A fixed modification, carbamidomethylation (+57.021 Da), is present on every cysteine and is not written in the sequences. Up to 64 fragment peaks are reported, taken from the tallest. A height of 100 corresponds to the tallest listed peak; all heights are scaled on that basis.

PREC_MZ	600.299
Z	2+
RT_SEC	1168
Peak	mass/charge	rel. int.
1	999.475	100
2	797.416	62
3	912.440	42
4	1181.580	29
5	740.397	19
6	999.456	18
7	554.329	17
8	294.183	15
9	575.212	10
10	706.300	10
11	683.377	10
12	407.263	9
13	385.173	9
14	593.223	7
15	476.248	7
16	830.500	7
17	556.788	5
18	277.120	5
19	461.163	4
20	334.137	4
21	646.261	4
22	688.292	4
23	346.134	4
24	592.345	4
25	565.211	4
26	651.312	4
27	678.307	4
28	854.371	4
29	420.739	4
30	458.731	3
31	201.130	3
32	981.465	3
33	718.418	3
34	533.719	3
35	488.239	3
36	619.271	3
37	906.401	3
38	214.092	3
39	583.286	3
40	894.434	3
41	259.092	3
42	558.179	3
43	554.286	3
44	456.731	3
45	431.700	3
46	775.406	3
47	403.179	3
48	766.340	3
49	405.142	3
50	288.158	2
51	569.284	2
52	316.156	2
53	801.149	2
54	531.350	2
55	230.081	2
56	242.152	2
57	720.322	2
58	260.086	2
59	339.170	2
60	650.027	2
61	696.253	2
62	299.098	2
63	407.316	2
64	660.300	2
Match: SLSDGGEFLFK (0.99)
Modifications: none
Monoisotopic mass: 1198.5870 Da
Intensity explained: 60%
Cleavages seen: 9 of 10
Protein's organism: Akkermansia muciniphila
Precursor neutral mass: 1198.583 Da
Peak annotations: [(260.086, "internal SDG"), (288.158, "b3"), (294.183, "y2"), (334.137, "internal GEF"), (385.173, "b4-18"), (403.179, "b4"), (407.263, "y3"), (456.731, "y8^2"), (554.329, "y4"), (556.788, "y10^2"), (646.261, "b7"), (683.377, "y5"), (740.397, "y6"), (797.416, "y7"), (894.434, "y8-18"), (912.440, "y8"), (981.465, "y9-18"), (999.475, "y9")]

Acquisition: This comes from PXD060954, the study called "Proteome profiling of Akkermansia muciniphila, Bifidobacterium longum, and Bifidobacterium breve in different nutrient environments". Biological source: Akkermansia muciniphila ATCC BAA-835. Conditions of this sample: strain: ATCC BAA-835; treatment: monoculture; medium: BHI base medium; material: cell pellet; time: 24 h. Protein digestion was performed with trypsin. Mass spectrometer: timsTOF Pro.